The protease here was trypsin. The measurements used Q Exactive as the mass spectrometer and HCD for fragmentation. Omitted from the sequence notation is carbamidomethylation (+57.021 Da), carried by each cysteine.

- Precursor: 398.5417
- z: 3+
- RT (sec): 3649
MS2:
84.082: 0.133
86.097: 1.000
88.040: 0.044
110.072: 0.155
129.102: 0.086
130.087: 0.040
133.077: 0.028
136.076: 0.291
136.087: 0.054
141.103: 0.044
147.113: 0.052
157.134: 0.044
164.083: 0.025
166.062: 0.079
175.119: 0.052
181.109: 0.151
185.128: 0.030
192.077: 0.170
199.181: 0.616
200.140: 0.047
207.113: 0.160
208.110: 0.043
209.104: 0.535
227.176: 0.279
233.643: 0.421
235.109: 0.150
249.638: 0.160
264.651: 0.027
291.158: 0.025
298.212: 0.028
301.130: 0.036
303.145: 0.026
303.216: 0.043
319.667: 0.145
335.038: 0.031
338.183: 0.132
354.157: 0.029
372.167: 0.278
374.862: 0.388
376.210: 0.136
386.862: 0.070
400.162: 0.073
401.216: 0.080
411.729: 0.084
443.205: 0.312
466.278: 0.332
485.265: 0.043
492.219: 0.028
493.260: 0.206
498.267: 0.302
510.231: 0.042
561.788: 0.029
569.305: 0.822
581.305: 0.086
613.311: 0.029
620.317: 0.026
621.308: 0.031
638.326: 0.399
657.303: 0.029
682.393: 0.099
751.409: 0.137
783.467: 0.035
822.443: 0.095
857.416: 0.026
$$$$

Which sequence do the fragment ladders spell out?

Since the precursor at m/z 398.5417 has charge 3+, its neutral mass is 1192.603 Da.

Stepping through the y ions from the C-terminus, beginning from water plus a proton (19.018):
y1 147.113: +128.095 = K
y2 303.216: +156.103 = R
y3 466.278: +163.062 = Y
y4 581.305: +115.027 = D
y5 638.326: +57.021 = G
y6 751.409: +113.083 = L/I
y7 822.443: +71.034 = A
Gap from the last y ion to MH+: 371.17 = an open gap

Reading from the N-terminal end, the b series starts at a proton (1.007):
b2 209.104: +208.097 = a gap consistent with A + H
b3 372.167: +163.063 = Y
b4 443.205: +71.038 = A
b6 613.311: +170.106 = a gap consistent with A + V, or G + L/I

What the steps support is <gap 208.097>YALGDYRK; they leave the rest open. Leu and Ile weigh the same, so both are written L.

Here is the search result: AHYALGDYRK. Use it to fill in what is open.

208.097: AH, 208.096 by calculation
Calculated mass 1192.599 Da; observed 1192.603 Da.

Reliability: very high
Interpreted peaks:
  84.082 imm K-NH3
  86.097 imm L/I
  88.040 imm D
  110.072 imm H
  129.102 y1-H2O
  130.087 y1-NH3
  136.076 imm Y
  147.113 y1
  157.134 internal AL-CO
  181.109 a2
  185.128 internal AL
  207.113 internal YA-CO
  209.104 b2
  233.643 y3 2+
  235.109 internal YA
  291.158 y4 2+
  301.130 internal HY
  303.216 y2
  319.667 y5 2+
  354.157 b3-H2O
  372.167 b3
  374.862 y9 3+
  376.210 y6 2+
  411.729 y7 2+
  443.205 b4
  466.278 y3
  492.219 internal GDYR
  493.260 y8 2+
  561.788 y9 2+
  581.305 y4
  613.311 b6
  620.317 y5-H2O
  638.326 y5
  751.409 y6
  822.443 y7